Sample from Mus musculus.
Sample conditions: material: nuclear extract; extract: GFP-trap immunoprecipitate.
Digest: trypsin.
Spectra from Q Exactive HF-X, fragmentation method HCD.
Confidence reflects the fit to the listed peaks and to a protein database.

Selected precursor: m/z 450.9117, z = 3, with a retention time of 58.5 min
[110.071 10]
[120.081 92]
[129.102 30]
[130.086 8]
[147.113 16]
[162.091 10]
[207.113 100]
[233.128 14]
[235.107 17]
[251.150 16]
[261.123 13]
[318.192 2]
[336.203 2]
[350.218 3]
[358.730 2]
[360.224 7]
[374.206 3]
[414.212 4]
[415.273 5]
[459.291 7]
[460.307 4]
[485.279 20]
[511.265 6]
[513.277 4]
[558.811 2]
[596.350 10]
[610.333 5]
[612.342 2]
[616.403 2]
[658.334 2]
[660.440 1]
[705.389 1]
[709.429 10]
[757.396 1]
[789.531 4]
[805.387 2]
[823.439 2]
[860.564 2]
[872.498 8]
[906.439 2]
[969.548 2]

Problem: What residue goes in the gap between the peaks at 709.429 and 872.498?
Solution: The peaks are 163.069 apart, matching tyrosine (Y) with residue mass 163.063.

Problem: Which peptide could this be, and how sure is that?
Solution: SFFPYIHVVNK
ID confidence: 99%

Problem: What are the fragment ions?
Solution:
147.113  y1
360.224  y3
459.291  y4
596.350  y5
709.429  y6
872.498  y7
969.548  y8
485.279  y8^2
558.811  y9^2
235.107  b2
129.102  y1-18
130.086  y1-17
207.113  a2
233.128  int(PY-28)
251.150  int(IH)
261.123  int(PY)
336.203  int(HVV)
350.218  int(IHV)
374.206  int(PYI)
414.212  int(YIH)
511.265  int(PYIH)
513.277  int(YIHV)
610.333  int(PYIHV)
110.071  imm. H
120.081  imm. F

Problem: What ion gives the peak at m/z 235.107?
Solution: Ion b2 is the peak at m/z 235.107: the first 2 residues (SF), charge 1+.

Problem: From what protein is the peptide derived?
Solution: Transcription factor 20 (Tcf20, Q9EPQ8), residues 1658 to 1668.

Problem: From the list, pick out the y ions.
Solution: y1, y3, y4, y5, y6, y7, y8 and y9.